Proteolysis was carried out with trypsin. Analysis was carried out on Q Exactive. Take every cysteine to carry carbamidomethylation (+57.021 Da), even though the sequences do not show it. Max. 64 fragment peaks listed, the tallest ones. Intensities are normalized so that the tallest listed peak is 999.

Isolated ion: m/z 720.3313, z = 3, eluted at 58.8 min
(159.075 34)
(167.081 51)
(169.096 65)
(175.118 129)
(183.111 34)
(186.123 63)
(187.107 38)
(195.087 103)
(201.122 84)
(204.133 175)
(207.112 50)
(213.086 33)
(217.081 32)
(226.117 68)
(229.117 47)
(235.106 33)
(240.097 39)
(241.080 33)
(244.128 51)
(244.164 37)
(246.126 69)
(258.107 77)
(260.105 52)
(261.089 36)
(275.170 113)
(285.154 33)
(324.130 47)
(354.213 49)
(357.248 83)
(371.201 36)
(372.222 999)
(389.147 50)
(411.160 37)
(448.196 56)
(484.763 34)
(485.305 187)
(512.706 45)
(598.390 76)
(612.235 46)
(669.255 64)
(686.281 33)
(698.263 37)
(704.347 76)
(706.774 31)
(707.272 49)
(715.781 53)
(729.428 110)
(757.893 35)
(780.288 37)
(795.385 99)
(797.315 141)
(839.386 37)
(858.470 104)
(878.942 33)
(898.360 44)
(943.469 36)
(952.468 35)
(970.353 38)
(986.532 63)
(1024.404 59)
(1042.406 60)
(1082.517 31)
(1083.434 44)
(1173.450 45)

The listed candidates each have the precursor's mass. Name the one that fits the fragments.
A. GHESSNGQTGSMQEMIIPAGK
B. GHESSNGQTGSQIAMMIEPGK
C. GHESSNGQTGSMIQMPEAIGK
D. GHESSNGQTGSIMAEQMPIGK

GHESSNGQTGSMQEMIIPAGK, labeled A.

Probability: 99%
Peak labels: 372.22 y4; 485.31 y5; 204.13 y2; 797.32 b8; 275.17 y3; 729.43 y7; 858.47 y8; 195.09 b2; 258.11 QE internal; 598.39 y6; 226.12 PAG internal; 169.10 PA internal; 669.26 b7; 186.12 y2-H2O; 986.53 y9; 1042.41 b11; 1024.40 b11-H2O; 715.78 b14 2+; 260.11 MQ internal; 389.15 MQE internal; 707.27 b14-NH3 2+; 354.21 y4-H2O; 324.13 b3; 612.24 b6; 512.71 b11-H2O 2+; 1173.45 b12; 898.36 b9; 240.10 QE-H2O internal; 187.11 y2-NH3; 411.16 b4; 780.29 b8-NH3; 261.09 EM internal; 159.08 TG internal; 484.76 y9-H2O 2+; 217.08 ES internal; 706.77 b14-H2O 2+
Apparently also in the isolation window: DLEEDHACIPLK [z=2] - 229.12 b2; 357.25 y3; 970.35 b8; 1082.52 y9; 1083.43 b9